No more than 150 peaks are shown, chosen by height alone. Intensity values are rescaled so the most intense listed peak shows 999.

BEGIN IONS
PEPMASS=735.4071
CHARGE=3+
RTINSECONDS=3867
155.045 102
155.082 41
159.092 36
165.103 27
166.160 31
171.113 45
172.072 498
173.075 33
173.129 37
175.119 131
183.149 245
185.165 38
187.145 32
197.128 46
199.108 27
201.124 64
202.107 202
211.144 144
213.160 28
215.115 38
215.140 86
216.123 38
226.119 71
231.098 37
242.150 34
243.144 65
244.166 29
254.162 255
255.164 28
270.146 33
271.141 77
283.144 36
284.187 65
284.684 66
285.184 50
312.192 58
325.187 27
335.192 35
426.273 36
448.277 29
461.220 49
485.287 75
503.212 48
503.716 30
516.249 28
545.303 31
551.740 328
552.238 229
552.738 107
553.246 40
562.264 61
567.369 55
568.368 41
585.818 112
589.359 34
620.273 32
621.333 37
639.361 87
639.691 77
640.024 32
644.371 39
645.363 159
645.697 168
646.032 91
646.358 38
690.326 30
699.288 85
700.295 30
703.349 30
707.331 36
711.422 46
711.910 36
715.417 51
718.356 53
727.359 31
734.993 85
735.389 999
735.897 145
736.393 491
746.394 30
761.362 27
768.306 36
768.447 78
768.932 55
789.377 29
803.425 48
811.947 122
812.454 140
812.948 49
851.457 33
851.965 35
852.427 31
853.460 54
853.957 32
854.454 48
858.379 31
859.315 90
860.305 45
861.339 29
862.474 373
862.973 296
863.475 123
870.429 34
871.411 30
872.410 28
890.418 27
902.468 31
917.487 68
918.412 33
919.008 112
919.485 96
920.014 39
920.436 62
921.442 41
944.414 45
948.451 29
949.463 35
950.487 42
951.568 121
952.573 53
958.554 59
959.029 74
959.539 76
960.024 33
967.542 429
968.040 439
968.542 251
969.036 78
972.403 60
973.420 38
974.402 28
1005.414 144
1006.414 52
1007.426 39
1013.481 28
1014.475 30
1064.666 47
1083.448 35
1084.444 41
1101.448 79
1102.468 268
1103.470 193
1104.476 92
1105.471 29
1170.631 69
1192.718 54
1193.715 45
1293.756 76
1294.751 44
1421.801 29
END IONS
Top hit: GNVPLTSNGATGAISFKRSITL
Posterior probability: 0.99
Formula: C96H162N28O31 | Calculated monoisotopic mass: 2203.1961 Da | Mass error: +1.5 ppm | Order taken from the database: G1-N2, S7-N8, G9-A10, G12-A13, S15-K17, R18-L22
Peak annotations: 155.045 -> b2-NH3; 172.072 -> b2; 173.075 -> b2 isotope; 215.140 -> y2-H2O; 242.150 -> GAI internal; 243.144 -> a3; 271.141 -> b3; 312.192 -> PLT internal; 589.359 -> y5; 645.363 -> y19+++; 645.697 -> y19+++ isotope; 646.032 -> y19+++ 2nd isotope; 711.422 -> y14++; 803.425 -> y16-NH3++; 811.947 -> y16++; 812.454 -> y16++ isotope; 853.460 -> y17-H2O++; 853.957 -> y17-H2O++ isotope; 854.454 -> y17-H2O++ 2nd isotope; 862.474 -> y17++; 862.973 -> y17++ isotope; 863.475 -> y17++ 2nd isotope; 919.008 -> y18++; 951.568 -> y8; 952.573 -> y8 isotope; 959.029 -> y19-NH3++; 959.539 -> y19-NH3++ isotope; 967.542 -> y19++; 968.040 -> y19++ isotope; 968.542 -> y19++ 2nd isotope; 969.036 -> y19++ 3rd isotope; 1064.666 -> y9; 1192.718 -> y11; 1193.715 -> y11 isotope; 1293.756 -> y12; 1294.751 -> y12 isotope; 1421.801 -> y14

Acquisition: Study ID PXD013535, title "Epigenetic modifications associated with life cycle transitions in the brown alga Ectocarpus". Source species: Ectocarpus siliculosus. Sample details: strain: Ec32; material: histones from isolated nuclei; extract: acid-extracted histones, SDS-PAGE gel band, protease digest. The enzyme used for digestion was trypsin. The spectra come from Q Exactive HF-X, and fragmentation was by HCD.